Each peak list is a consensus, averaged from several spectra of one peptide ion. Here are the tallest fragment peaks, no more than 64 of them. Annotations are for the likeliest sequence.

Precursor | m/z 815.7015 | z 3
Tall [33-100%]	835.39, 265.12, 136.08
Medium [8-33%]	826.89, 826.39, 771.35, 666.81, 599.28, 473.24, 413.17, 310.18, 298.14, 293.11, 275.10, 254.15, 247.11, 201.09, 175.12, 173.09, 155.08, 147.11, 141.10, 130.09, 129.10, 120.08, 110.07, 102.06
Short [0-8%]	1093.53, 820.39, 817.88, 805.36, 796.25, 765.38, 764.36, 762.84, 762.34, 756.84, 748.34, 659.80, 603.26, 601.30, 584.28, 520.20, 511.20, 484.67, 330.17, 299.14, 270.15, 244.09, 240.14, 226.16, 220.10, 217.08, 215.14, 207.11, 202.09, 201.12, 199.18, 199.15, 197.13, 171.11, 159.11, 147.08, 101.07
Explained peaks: y1 (147.11), y2 (310.18), y3 (473.24), y4 (601.30), y5 (764.36), y8 (1093.53), b2 (293.11), y1-H2O (129.10), y1-NH3 (130.09), y2-NH3++ (147.08), y4-NH3 (584.28), b2-H2O (275.10), b7-H2O (796.25), a1 (102.06), a2 (265.12), internal-PG (155.08), internal-AE-CO (173.09), internal-VV (199.15), internal-AE (201.09), internal-SE (217.08), internal-APA (240.14), internal-PGV (254.15), internal-PAE (298.14), internal-SEI (330.17), immonium Q (101.07), immonium Y (136.08)
Interpretation: EYAPAEDPGVVSVSEIYQYYK and a potassium ion in place of a proton (+37.956 Da), position not fixed by the fragments
Confidence in the match: probable
Other candidates: -
Species: Escherichia coli

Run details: Biological source: Escherichia coli. Fragment ions were generated by HCD.